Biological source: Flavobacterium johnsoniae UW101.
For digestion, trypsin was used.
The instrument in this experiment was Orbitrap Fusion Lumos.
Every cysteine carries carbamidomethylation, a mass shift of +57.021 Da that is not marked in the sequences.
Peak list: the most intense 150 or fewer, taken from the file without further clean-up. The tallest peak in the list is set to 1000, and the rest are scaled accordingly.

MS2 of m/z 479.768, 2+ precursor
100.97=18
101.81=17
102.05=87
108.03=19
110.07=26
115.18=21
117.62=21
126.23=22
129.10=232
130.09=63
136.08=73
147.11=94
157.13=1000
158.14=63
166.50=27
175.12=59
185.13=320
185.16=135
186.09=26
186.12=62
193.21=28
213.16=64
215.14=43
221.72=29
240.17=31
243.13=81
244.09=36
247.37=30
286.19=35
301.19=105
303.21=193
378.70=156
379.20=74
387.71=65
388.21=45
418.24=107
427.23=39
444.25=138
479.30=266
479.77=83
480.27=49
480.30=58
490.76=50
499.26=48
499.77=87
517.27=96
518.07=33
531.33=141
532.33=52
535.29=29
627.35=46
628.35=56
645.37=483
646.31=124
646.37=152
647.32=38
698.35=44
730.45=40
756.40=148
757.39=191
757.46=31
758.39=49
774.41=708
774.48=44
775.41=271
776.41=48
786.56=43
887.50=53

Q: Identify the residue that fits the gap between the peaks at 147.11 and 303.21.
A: The interval measures 156.10 and matches arginine (R), residue mass 156.10.

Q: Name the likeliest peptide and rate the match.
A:
* ALENLDRK (confidence 0.99)

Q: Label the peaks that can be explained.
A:
imm. E	102.05
y1-H2O+	129.10
y1-NH3+	130.09
y1+	147.11
a2+	157.13
a2+ iso1	158.14
b2+	185.13
internal-LE-CO	215.14
internal-LE	243.13
internal-EN	244.09
y2-NH3+	286.19
y2+	303.21
y6-H2O++	378.70
y6-H2O++ iso1	379.20
y6++	387.71
y6++ iso1	388.21
y3+	418.24
y7++	444.25
p++	479.77
p++ iso1	480.27
internal-NLDR	499.26
y4+	531.33
y4+ iso1	532.33
y5-H2O+	627.35
y5+	645.37
y5+ iso1	646.37
y6-H2O+	756.40
y6-NH3+	757.39
y6-NH3+ iso1	758.39
y6+	774.41
y6+ iso1	775.41
y6+ iso2	776.41
y7+	887.50

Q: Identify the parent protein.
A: Uncharacterized protein (Fjoh_0705, A5FM30), residues 386 to 393.

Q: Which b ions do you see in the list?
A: b2.

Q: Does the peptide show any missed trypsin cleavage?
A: 1, C-terminal to R7.